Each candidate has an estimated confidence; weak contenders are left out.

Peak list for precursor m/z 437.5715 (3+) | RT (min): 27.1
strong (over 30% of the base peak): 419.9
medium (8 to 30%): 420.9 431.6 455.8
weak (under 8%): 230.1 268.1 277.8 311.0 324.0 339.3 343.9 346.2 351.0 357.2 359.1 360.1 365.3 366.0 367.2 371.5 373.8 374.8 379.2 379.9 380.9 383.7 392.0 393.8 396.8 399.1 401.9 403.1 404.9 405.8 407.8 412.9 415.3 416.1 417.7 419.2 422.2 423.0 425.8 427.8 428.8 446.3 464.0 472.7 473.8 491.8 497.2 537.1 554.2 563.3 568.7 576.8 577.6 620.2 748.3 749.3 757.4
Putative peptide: [TMT6plex]-HPVGHGHGQR (confidence 0.99)
Modified residues: a TMT 6/10/11-plex tag on the N-terminus | Molecular formula: C53[13C]4H88N21[15N]O14 | Calculated mass: 1309.6955 Da | Mass error: -2.1 ppm | Intensity explained: 22% | Measured neutral mass: 1309.693 Da | Order not fixed by the main ion series: P2-V3, H7-Q9
Interpreted peaks: 431.6 is p-H2O^3, 554.2 is y5, 367.2 is b1, 407.8 is b6^2, 568.7 is b9^2, 563.3 is b3, 346.2 is y6^2, 374.8 is y7^2, 472.7 is y9^2, 497.2 is y4, 379.2 is b5^2, 748.3 is y7, 749.3 is y7+i

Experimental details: The material is from Rattus norvegicus. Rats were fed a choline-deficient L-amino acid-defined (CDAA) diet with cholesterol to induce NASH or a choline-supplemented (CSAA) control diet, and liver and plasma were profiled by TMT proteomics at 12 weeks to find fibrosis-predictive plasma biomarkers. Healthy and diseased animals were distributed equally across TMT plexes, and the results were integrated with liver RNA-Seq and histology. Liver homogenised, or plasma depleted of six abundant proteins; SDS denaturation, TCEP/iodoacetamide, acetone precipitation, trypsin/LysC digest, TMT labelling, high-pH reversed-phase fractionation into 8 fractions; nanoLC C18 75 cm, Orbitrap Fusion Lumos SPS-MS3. Protein cleavage by trypsin. Spectra were acquired by CID fragmentation; the instrument was Orbitrap Fusion Lumos. The fragment scans are low resolution (about ±0.5 m/z).